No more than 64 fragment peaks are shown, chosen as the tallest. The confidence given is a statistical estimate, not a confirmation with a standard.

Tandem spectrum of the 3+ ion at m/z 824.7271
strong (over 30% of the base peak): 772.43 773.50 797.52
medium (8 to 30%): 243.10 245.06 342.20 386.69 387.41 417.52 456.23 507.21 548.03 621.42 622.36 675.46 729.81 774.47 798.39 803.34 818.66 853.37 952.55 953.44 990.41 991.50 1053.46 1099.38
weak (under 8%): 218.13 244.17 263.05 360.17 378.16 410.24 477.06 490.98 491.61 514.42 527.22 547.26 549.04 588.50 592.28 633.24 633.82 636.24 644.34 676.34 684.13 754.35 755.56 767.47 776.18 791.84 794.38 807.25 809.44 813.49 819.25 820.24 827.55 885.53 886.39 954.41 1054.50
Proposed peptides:
1. NAGYPHNVVFDEDEIPSGVDVAK (confidence 99%)
Modifications: none
Calculated monoisotopic mass: 2471.1605 Da
Backbone bonds with an ion: 9 of 22
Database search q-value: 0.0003
Taxon: Arabidopsis thaliana
Specificity: one end was not made by the enzyme
Ion assignments: 218.13 = y2, 243.10 = b3, 386.69 = y8^2, 622.36 = b6-H2O, 675.46 = y7, 676.34 = y7+i, 729.81 = b13^2, 754.35 = b7, 772.43 = y8, 773.50 = y8+i, 794.38 = b14^2, 853.37 = b8, 885.53 = y9, 886.39 = y9+i, 952.55 = b9, 953.44 = b9+i

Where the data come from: Organism(s): Arabidopsis thaliana. Sample details: genotype: DCS5 overexpression (YFP tag); treatment: immunoprecipitation bait DCS5 (YFP tag). Proteins were subjected to digestion with trypsin. Instrument = Orbitrap Fusion; fragmentation = HCD. Fragment masses are of low resolution, good to about 0.5 m/z.